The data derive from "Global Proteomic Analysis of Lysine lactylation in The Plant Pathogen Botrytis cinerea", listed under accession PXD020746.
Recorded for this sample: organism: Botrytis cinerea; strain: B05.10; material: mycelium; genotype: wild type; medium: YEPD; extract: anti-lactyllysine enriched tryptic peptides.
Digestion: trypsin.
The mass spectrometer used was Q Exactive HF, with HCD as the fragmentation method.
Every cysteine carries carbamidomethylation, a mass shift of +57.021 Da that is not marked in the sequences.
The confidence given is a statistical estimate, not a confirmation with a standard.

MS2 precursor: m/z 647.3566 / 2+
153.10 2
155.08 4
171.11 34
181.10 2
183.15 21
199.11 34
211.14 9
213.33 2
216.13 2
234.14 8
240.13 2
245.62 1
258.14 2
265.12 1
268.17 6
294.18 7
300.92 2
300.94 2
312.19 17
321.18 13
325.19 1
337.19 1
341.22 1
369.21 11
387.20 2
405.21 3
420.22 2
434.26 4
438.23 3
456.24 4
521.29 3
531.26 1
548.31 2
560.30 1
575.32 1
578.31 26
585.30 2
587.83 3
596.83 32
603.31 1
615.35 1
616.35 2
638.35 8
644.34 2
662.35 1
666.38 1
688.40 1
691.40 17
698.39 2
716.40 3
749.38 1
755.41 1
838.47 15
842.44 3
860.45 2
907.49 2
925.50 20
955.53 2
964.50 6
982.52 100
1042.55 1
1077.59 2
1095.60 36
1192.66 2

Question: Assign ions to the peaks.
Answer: 234.14 is y2 +SK; 321.18 is y3 +S; 434.26 is y4 +L; 521.29 is y5 +S; 578.31 is y6 +G; 691.40 is y7 +L; 838.47 is y8 +F; 925.50 is y9 +S; 982.52 is y10 +G; 1095.60 is y11 +I; 548.31 is y11++; 1192.66 is y12 +P; 596.83 is y12++; 199.11 is b2 +TP; 312.19 is b3 +I; 369.21 is b4 +G; 456.24 is b5 +S; 603.31 is b6 +F; 716.40 is b7 +L; 860.45 is b9 +GS; 216.13 is y2-H2O; 560.30 is y6-H2O; 907.49 is y9-H2O; 964.50 is y10-H2O; 1077.59 is y11-H2O; 587.83 is y12-H2O++; 181.10 is b2-H2O; 294.18 is b3-H2O; 438.23 is b5-H2O; 585.30 is b6-H2O; 698.39 is b7-H2O; 755.41 is b8-H2O; 842.44 is b9-H2O; 955.53 is b10-H2O; 1042.55 is b11-H2O; 171.11 is a2; 341.22 is a4; 575.32 is a6; 688.40 is a7; 638.35 is precursor-H2O++; 183.15 is internal-PI-CO; 211.14 is internal-PI; 240.13 is internal-IGS-H2O; 258.14 is internal-IGS; 268.17 is internal-PIG; 405.21 is internal-IGSF; 615.35 is internal-PIGSFL

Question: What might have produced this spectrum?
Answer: TPIGSFLGSLSSK, 99%

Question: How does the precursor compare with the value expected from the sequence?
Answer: The m/z calculates to 647.3561, so the error is +0.8 ppm.

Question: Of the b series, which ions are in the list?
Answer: b2, b3, b4, b5, b6, b7 and b9.

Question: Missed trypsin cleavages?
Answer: None present.